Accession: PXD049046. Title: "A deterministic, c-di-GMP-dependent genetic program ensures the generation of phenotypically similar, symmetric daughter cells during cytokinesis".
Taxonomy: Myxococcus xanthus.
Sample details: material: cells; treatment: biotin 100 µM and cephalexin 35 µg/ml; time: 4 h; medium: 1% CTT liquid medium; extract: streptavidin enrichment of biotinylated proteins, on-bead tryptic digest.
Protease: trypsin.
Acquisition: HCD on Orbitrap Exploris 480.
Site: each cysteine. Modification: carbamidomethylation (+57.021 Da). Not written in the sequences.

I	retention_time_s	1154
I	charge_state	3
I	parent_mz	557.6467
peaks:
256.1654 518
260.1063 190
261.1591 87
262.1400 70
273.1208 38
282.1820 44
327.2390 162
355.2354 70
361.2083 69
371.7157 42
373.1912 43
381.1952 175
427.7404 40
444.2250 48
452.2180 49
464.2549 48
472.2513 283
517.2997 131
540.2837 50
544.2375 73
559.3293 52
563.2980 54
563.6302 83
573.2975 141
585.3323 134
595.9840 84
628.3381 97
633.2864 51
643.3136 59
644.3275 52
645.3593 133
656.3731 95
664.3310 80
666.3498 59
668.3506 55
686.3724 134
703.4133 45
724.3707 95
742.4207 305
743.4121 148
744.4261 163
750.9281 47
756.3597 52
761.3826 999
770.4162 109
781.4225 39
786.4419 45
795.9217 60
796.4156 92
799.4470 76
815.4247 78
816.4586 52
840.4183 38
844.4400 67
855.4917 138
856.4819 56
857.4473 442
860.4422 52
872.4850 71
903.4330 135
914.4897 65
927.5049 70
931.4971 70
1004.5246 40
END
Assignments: 262.14 is y2; 361.21 is y3; 517.30 is y5; 645.36 is y6; 744.43 is y7; 872.49 is y8; 799.45 is b7; 927.50 is b8; 464.25 is b8^2; 427.74 is y8-18^2; 668.35 is b6-18
Best candidate: KHVGYTLQVQGVVDK
Chance of being right: 99%
Alternative assignments: none
Chemical formula: C75H123N21O22
Order not fixed by the main ion series: K1-L7, G11-V12, D14-K15